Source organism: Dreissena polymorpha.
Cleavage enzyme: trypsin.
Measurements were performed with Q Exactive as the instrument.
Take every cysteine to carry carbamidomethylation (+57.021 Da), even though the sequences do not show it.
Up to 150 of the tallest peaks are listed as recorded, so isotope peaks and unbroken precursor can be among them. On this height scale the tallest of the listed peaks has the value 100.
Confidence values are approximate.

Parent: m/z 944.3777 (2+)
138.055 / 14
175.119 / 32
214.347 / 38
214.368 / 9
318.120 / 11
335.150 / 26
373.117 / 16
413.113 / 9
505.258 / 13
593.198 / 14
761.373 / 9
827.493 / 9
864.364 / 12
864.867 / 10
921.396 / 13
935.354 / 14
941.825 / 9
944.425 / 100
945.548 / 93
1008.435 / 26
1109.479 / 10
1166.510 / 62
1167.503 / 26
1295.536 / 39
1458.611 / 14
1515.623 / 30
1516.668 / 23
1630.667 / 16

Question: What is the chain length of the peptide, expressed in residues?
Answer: The peptide has 16 residues.

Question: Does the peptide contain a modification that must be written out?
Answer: Yes: deamidation on N3.

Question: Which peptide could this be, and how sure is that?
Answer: CPN(deam)GYEGTSCQQAVCR
Assignment confidence: confident

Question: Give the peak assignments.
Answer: {"175.12": "y1", "318.12": "y2-NH3", "335.15": "y2", "373.12": "b3", "413.11": "b4-NH3", "505.26": "y4", "593.20": "b5", "761.37": "y6", "864.36": "y15^2+", "864.87": "y15^2+ isotope", "921.40": "y7", "935.35": "precursor-H2O^2+", "1008.44": "y8", "1109.48": "y9", "1166.51": "y10", "1167.50": "y10 isotope", "1295.54": "y11", "1458.61": "y12", "1515.62": "y13", "1630.67": "y14"}

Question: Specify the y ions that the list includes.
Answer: y1, y2, y4, y6, y7, y8, y9, y10, y11, y12, y13, y14 and y15.

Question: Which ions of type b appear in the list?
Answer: b3 and b5.